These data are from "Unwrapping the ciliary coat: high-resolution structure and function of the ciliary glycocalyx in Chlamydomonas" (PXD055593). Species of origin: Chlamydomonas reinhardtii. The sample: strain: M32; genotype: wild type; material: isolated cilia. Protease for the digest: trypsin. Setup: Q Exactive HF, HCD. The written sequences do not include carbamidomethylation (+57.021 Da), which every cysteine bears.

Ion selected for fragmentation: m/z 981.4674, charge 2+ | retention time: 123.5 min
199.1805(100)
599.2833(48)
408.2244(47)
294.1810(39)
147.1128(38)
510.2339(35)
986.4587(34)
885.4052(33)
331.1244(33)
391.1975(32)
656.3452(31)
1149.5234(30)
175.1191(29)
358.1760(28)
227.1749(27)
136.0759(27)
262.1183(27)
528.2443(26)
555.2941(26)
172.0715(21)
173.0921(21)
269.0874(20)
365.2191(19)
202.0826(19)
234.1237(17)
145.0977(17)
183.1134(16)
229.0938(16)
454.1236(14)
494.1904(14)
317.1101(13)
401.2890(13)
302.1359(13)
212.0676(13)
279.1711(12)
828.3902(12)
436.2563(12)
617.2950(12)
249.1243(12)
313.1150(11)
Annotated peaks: 147.1128 y1, 294.1810 y2, 408.2244 y3, 555.2941 y4, 656.3452 y5, 828.3902 y7, 885.4052 y8, 986.4587 y9, 1149.5234 y10, 227.1749 b2, 391.1975 y3-NH3, 199.1805 a2, 172.0715 GN internal, 202.0826 NS internal, 229.0938 NN internal, 234.1237 FN-CO internal, 249.1243 TF internal, 262.1183 FN internal, 302.1359 SDV internal, 317.1101 NSD internal, 331.1244 TGGD internal, 510.2339 TFNF internal, 136.0759 immonium Y
Call: LLGNNSDVYTGGDTFNFK (very high)
Modified residues: none
Monoisotopic mass: 1960.9167 Da
Precursor mass error: +1.8 ppm
Explained intensity: 68%
Bond coverage: 10 of 17
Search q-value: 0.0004
Precursor neutral mass: 1960.920 Da
Stretches of unproven order: G3-V8, G12-D13